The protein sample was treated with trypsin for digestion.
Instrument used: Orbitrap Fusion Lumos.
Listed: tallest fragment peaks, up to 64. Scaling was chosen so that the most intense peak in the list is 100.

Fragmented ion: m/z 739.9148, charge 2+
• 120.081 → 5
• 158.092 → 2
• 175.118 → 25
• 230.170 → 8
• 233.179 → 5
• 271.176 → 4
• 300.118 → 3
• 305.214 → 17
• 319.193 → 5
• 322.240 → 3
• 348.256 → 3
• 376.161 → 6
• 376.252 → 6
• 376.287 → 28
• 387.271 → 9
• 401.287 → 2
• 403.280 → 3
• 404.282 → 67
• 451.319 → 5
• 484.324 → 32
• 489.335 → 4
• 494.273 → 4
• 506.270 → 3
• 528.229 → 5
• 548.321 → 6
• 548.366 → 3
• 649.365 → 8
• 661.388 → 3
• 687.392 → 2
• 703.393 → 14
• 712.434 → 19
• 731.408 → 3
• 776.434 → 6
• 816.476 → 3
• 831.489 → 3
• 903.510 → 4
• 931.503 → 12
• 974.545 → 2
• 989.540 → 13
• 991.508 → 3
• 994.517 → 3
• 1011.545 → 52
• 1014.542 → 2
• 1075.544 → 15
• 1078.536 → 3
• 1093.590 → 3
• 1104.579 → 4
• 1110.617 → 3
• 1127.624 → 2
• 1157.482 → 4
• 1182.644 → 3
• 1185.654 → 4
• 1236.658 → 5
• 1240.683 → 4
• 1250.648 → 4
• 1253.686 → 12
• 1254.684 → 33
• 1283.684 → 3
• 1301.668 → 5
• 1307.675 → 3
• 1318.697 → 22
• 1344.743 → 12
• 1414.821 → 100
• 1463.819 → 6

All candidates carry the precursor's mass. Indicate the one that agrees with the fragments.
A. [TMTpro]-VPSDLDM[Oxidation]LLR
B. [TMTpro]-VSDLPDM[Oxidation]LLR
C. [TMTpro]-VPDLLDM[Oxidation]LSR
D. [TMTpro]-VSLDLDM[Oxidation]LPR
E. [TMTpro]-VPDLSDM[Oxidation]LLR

[TMTpro]-VPSDLDM[Oxidation]LLR, choice A.

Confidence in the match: 99%
What each peak is: y1-NH3 158.092; y1 175.118; y2-NH3 271.176; internal PSD 300.118; intact tag 305.214; a1 376.287; y3 401.287; b1 404.282; y4-CH4SO 484.324; internal PSDLD 528.229; y4 548.321; b4 703.393; y6-CH4SO 712.434; y6 776.434; b5 816.476; a6 903.510; b6 931.503; y9-CH4SO 1011.545; b7-CH4SO 1014.542; y9 1075.544; b7 1078.536; b8-CH4SO 1127.624